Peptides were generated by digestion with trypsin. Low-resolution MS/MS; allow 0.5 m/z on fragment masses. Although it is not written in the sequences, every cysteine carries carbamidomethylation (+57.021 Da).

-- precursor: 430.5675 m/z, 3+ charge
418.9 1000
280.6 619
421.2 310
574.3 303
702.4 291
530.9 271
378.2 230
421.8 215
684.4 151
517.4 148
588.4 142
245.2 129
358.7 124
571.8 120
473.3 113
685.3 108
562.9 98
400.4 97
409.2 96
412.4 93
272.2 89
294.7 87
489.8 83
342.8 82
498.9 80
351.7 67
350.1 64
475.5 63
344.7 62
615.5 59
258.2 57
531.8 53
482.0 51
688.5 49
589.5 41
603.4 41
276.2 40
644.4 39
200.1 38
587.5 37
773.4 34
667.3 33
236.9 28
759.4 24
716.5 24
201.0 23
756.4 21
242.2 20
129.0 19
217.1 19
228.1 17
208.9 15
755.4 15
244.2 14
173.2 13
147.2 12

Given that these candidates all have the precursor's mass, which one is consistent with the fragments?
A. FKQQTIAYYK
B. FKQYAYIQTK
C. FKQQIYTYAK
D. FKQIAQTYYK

Final answer: D, FKQIAQTYYK.

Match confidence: 0.99
Annotated peaks: y4 574.3, y5 702.4, y6-H2O++ 378.2, y5-H2O 684.4, b4 517.4, b5 588.4, b6++ 358.7, y9++ 571.8, y3 473.3, y9-H2O++ 562.9, b7-H2O++ 400.4, b7++ 409.2, b5++ 294.7, y5-H2O++ 342.8, y8-H2O++ 498.9, y5++ 351.7, b2-H2O 258.2, b5 iso1 589.5, b2 276.2, y6 773.4, b6 716.5, y6-NH3 756.4